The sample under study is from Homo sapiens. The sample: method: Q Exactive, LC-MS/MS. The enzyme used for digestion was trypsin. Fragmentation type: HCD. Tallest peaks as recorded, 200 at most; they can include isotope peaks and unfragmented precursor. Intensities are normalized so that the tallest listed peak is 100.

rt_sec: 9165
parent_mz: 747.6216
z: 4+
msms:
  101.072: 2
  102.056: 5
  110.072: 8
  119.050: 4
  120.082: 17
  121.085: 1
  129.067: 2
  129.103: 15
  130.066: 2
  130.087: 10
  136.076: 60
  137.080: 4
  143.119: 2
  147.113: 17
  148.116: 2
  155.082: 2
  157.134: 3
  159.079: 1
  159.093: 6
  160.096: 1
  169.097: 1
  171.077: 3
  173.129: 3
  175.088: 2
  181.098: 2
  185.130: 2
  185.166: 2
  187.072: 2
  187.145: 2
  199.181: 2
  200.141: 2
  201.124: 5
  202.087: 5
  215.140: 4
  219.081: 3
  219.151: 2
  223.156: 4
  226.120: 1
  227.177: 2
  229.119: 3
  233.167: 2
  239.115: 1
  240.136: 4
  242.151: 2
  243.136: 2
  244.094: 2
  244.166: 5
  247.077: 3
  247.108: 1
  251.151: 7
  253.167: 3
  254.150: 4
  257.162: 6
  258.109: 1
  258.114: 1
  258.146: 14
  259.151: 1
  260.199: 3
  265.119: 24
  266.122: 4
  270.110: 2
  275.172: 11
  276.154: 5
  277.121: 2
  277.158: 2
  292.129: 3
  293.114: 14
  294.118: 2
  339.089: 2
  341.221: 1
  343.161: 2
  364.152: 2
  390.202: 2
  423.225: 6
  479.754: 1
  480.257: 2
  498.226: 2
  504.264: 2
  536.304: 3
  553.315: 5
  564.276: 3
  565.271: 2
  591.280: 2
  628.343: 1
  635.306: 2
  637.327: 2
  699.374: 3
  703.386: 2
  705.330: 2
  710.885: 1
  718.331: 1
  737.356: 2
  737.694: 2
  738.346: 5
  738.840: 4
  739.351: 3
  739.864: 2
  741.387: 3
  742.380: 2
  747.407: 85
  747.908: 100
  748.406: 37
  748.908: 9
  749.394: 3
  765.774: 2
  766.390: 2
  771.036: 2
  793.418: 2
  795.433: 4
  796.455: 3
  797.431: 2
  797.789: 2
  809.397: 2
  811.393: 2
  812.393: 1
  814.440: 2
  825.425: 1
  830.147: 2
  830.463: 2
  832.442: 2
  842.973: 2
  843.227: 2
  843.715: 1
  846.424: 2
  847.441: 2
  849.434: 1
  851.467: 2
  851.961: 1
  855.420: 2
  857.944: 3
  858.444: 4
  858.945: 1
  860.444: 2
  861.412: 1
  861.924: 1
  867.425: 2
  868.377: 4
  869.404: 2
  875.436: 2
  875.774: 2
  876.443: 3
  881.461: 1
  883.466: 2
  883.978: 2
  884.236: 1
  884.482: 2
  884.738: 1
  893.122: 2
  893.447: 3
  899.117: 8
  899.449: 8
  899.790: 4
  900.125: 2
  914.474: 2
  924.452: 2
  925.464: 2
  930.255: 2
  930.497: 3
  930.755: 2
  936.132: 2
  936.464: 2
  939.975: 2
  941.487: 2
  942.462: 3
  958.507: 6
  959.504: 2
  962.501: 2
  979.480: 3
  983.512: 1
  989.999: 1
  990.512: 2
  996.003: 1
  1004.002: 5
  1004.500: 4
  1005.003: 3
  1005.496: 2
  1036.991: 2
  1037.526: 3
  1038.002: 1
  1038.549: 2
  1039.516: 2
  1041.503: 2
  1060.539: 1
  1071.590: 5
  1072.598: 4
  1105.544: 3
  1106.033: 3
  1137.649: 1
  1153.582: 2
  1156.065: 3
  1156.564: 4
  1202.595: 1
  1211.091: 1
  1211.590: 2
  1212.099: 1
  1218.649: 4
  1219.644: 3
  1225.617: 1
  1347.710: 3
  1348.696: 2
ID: YEASILTHDSSIRYLQEIYNSNN(+0.98)QK (confidence 95%)
Modified residues: deamidation on N23 | Chemical formula: C130H199N35O46 | Theoretical neutral mass: 2986.4308 Da | Matched intensity: 35% | Protein: Fibrinogen gamma chain (FGG, P02679) | Location: 122-146 | Species: Homo sapiens | Observed mass: 2986.457 Da
Matched peaks:
Imm-Q: 101.072
Imm-E: 102.056
Imm-H: 110.072
y1-H2O: 129.103
y1-NH3: 130.087
Imm-Y: 136.076
Imm-Y isotope: 137.080
y1: 147.113
y1 isotope: 148.116
internal AS: 159.079
internal SI-CO: 173.129
internal LT-CO: 187.145
internal IL-CO: 199.181
internal SI: 201.124
internal LT: 215.140
internal IL: 227.177
internal TH: 239.115
internal LQ: 242.151
internal EI: 243.136
internal N(+0.98)Q: 244.094
y2-H2O: 257.162
internal QE: 258.109
y2-NH3: 258.146
y2-NH3 isotope: 259.151
a2: 265.119
a2 isotope: 266.122
y2: 275.172
b2: 293.114
b2 isotope: 294.118
b3: 364.152
y3: 390.202
b5: 564.276
y5: 591.280
y6: 705.330
b13++: 737.356
y19+++: 771.036
y21+++: 846.424
y7: 868.377
b15++: 875.436
y14-H2O++: 883.466
y23+++: 899.117
y23+++ isotope: 899.449
y23+++ 2nd isotope: 899.790
y23+++ 3rd isotope: 900.125
y16++: 979.480
b17++: 1004.002
b17++ isotope: 1004.500
b17++ 2nd isotope: 1005.003
b17++ 3rd isotope: 1005.496
y17++: 1036.991
b18++: 1060.539
y18++: 1105.544
y19++: 1156.065
y19++ isotope: 1156.564